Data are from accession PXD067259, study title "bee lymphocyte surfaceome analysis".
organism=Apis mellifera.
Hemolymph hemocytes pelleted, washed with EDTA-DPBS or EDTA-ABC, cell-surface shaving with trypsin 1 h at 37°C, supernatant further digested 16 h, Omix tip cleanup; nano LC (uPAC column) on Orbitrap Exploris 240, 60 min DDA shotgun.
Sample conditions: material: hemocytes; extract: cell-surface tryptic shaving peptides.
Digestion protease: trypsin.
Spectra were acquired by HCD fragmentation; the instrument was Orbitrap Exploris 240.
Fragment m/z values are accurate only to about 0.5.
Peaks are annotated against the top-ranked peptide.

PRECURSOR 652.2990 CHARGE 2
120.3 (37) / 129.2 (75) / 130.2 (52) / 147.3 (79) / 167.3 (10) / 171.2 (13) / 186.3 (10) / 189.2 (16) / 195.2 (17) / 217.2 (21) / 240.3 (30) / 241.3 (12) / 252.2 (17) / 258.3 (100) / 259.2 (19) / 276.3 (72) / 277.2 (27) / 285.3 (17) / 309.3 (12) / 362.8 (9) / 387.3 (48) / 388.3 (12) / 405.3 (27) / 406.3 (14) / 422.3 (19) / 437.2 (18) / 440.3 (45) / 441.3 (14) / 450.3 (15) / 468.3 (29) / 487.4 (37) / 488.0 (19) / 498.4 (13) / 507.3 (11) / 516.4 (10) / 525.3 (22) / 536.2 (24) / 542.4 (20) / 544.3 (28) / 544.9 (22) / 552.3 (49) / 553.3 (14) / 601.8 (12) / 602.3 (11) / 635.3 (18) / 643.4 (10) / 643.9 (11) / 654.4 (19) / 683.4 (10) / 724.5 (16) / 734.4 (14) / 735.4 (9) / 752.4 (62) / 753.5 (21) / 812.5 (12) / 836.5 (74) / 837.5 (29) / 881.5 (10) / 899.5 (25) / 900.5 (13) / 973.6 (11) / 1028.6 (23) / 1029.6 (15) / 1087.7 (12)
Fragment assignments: y1 = 147.3, y2 = 276.3, y3 = 405.3, y4 = 552.3, y7 = 836.5, y8 = 973.6, y8++ = 487.4, y10 = 1087.7, y10++ = 544.3, y11++ = 601.8, b2 = 217.2, b5 = 468.3, b6 = 525.3, b8 = 752.4, b9 = 899.5, b10 = 1028.6, y1-H2O = 129.2, y2-H2O = 258.3, y3-H2O = 387.3, b5-H2O = 450.3, b6-H2O = 507.3, b7-H2O = 635.3, b8-H2O = 734.4, b9-H2O = 881.5, a2 = 189.2, a5 = 440.3, a8 = 724.5, precursor-H2O++ = 643.4, immonium F = 120.3, y4 13C = 553.3, b8 13C = 753.5, y7 13C = 837.5, b9 13C = 900.5, b10 13C = 1029.6
Proposed sequence: TDGGHGQVFEEK
Est. probability: 99%
Close rivals: none close
Chemical formula: C55H82N16O21; Bond coverage: 9 of 11; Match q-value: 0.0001; Observed mass: 1302.583 Da